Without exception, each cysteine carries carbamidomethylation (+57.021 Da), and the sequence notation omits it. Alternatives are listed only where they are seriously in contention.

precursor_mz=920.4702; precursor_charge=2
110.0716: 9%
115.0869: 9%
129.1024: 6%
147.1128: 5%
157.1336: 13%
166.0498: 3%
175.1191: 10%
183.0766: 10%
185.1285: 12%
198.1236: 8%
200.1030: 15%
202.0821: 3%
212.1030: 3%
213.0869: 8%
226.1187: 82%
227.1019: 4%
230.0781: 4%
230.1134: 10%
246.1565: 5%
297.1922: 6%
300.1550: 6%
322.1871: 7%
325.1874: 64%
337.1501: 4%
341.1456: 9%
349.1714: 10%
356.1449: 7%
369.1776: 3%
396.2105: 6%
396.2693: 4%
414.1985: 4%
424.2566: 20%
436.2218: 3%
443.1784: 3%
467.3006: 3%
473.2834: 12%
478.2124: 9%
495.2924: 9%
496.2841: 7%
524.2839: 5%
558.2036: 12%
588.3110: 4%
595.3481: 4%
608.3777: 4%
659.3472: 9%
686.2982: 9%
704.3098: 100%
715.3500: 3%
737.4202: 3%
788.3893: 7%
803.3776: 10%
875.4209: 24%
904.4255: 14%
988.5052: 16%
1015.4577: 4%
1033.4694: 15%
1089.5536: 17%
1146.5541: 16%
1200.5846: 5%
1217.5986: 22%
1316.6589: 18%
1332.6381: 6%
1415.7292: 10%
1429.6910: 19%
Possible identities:
1) AQPQVVALETVPEESDK | 0.99
Molecular formula: C79H130N20O30 | Monoisotopic mass: 1838.9262 Da | Mass error: -0.2 ppm | Explained intensity: 52% | Cleavages seen: 12 of 16 | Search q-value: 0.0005 | Species: Spodoptera frugiperda | Measured neutral mass: 1838.926 Da | Residues whose order the peaks leave open: A1-Q2, P3-Q4, P12-E13, S15-D16
Identified fragments:
110.0716: 9% <unassigned>
115.0869: 9% <unassigned>
129.1024: 6% <y1-H2O>
147.1128: 5% <y1>
157.1336: 13% <unassigned>
166.0498: 3% <unassigned>
175.1191: 10% <unassigned>
183.0766: 10% <b2-NH3>
185.1285: 12% <unassigned>
198.1236: 8% <unassigned>
200.1030: 15% <b2>
202.0821: 3% <unassigned>
212.1030: 3% <unassigned>
213.0869: 8% <unassigned>
226.1187: 82% <unassigned>
227.1019: 4% <unassigned>
230.0781: 4% <unassigned>
230.1134: 10% <unassigned>
246.1565: 5% <unassigned>
297.1922: 6% <unassigned>
300.1550: 6% <unassigned>
322.1871: 7% <unassigned>
325.1874: 64% <int. PQV>
337.1501: 4% <unassigned>
341.1456: 9% <unassigned>
349.1714: 10% <y3>
356.1449: 7% <int. PEE>
369.1776: 3% <unassigned>
396.2105: 6% <unassigned>
396.2693: 4% <unassigned>
414.1985: 4% <unassigned>
424.2566: 20% <int. PQVV>
436.2218: 3% <unassigned>
443.1784: 3% <int. PEES>
467.3006: 3% <unassigned>
473.2834: 12% <unassigned>
478.2124: 9% <y4>
495.2924: 9% <int. PQVVA>
496.2841: 7% <a5>
524.2839: 5% <b5>
558.2036: 12% <int. PEESD>
588.3110: 4% <unassigned>
595.3481: 4% <unassigned>
608.3777: 4% <int. PQVVAL>
659.3472: 9% <unassigned>
686.2982: 9% <y6-H2O>
704.3098: 100% <y6>
715.3500: 3% <unassigned>
737.4202: 3% <unassigned>
788.3893: 7% <unassigned>
803.3776: 10% <y7>
875.4209: 24% <unassigned>
904.4255: 14% <y8>
988.5052: 16% <unassigned>
1015.4577: 4% <y9-H2O>
1033.4694: 15% <y9>
1089.5536: 17% <unassigned>
1146.5541: 16% <y10>
1200.5846: 5% <unassigned>
1217.5986: 22% <y11>
1316.6589: 18% <y12>
1332.6381: 6% <unassigned>
1415.7292: 10% <y13>
1429.6910: 19% <unassigned>

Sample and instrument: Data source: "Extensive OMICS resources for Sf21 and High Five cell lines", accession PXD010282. The study covers Spodoptera frugiperda and Trichoplusia ni. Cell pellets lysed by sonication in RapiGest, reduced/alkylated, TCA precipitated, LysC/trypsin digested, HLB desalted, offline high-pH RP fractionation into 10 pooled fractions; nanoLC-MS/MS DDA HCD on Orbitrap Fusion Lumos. The peptides result from digestion with trypsin. Processing: isotope clusters collapsed and converted to charge 1; other peaks left as measured.